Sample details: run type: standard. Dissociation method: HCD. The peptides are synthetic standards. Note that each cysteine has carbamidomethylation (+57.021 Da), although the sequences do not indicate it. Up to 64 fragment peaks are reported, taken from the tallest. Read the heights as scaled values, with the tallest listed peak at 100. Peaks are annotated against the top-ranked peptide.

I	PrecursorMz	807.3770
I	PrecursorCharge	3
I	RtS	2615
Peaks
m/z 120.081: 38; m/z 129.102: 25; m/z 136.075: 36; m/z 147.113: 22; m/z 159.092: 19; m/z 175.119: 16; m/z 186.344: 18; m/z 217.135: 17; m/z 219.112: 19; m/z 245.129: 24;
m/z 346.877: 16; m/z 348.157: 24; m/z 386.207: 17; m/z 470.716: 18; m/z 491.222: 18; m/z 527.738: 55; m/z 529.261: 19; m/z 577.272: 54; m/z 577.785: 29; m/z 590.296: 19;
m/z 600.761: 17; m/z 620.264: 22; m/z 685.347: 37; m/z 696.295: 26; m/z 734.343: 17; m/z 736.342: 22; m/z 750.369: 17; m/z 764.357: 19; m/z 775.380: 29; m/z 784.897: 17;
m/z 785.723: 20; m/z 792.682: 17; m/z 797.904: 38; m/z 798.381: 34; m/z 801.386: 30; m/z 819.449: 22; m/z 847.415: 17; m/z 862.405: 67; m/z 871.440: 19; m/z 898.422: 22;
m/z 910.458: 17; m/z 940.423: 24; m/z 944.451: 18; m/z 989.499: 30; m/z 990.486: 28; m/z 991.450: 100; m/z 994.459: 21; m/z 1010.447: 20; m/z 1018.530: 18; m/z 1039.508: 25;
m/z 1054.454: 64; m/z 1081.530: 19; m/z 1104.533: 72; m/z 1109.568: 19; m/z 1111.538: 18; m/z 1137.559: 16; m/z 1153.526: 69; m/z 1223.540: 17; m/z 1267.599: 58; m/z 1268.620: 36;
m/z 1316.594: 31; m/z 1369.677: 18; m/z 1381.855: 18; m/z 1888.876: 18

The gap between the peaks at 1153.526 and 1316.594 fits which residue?
gap=163.068; residue=tyrosine (Y); residue mass=163.063

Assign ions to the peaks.
ion	m/z
Imm-F	120.081
y1-H2O	129.102
Imm-Y	136.075
y1	147.113
Imm-W	159.092
internal-PF-CO	217.135
internal-PF	245.129
y3-H2O	386.207
b8(2+)	470.716
b9(2+)	527.738
b10(2+)	577.272
y4	590.296
b6	696.295
y6	775.380
precursor-H2O(3+)	801.386
y7	862.405
b8	940.423
y8	991.450
b9	1054.454
y9	1104.533
b10	1153.526
y10	1267.599
b11	1316.594

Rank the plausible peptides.
LEHSNDPFNVYIESNAWQEK (confidence 99%)

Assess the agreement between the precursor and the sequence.
The calculated m/z is 807.3766, so the error is +0.5 ppm.